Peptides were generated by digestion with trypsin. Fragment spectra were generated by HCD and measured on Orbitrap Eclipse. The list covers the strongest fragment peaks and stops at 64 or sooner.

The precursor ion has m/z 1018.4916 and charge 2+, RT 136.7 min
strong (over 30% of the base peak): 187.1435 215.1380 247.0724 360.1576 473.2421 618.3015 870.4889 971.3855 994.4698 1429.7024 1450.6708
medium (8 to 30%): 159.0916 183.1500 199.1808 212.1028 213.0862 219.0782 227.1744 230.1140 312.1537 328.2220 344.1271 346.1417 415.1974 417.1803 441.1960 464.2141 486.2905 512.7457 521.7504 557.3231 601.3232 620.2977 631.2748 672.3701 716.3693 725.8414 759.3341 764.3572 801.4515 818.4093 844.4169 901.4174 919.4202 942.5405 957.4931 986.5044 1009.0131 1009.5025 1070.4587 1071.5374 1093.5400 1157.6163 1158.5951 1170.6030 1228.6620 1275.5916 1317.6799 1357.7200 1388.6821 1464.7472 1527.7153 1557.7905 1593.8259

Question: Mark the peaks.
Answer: 486.29 is y4; 672.37 is y5 +W; 844.42 is y7 +GD; 957.49 is y8 +L; 1071.54 is y9 +N; 1170.60 is y10 +V; 1317.68 is y11 +F; 1464.75 is y12 +F; 344.13 is b3 +MPD; 159.09 is Imm-W

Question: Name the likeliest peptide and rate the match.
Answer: MPDVEFFVNLGDWPLEK
Confidence in the match: 98%

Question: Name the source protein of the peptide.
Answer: KDEL motif-containing protein 1 (H671_2g5847, A0A061IJC9), residues 227 to 243 (not unique: other genes encoding it, 1).